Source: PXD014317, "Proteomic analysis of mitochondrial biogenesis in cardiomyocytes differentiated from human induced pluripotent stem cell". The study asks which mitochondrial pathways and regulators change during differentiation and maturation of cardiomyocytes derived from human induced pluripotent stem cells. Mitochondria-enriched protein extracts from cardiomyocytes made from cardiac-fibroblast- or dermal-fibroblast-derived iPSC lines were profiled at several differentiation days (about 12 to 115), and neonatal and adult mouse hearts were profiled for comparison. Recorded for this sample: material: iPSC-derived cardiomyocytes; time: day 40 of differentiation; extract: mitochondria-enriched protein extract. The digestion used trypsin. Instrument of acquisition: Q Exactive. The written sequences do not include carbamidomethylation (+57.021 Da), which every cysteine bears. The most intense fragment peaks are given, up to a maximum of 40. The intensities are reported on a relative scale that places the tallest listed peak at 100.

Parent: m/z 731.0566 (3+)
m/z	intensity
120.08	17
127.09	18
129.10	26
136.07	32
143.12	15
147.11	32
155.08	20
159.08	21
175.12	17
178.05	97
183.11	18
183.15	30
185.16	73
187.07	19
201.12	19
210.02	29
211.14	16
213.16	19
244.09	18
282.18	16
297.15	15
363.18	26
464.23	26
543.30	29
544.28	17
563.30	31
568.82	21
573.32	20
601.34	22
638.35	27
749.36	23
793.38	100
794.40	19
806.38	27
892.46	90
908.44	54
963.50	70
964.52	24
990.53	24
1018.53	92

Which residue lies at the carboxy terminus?
Residue: lysine (K).

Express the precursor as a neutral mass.
The neutral mass is 2190.148 Da, from (m/z − 1.00728) × 3.

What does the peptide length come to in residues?
The peptide has 21 residues.

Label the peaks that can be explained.
147.11 [y1]; 363.18 [y3]; 464.23 [y4]; 563.30 [y5]; 793.38 [y7]; 892.46 [y8]; 963.50 [y9]; 213.16 [b2]; 638.35 [b6]; 1018.53 [b10]; 129.10 [y1-18]; 185.16 [a2]; 990.53 [a10]; 127.09 [int PG-28]; 155.08 [int PG]; 159.08 [int EG-28]; 183.11 [int VT-18]; 183.15 [int PL-28]; 187.07 [int EG]; 201.12 [int VT]; 211.14 [int PL]

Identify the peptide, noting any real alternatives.
VLDRPGPPEGPLAVTEVTSEK 99%

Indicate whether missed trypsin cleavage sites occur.
The peptide contains none.

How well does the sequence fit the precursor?
The calculated m/z comes out at 731.0583, for an error of -2.4 ppm.

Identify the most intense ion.
The peak at m/z 793.38 is y7: the last 7 residues (TEVTSEK), charge 1+.

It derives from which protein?
Titin (TTN, Q8WZ42, Homo sapiens), residues 22478 to 22498.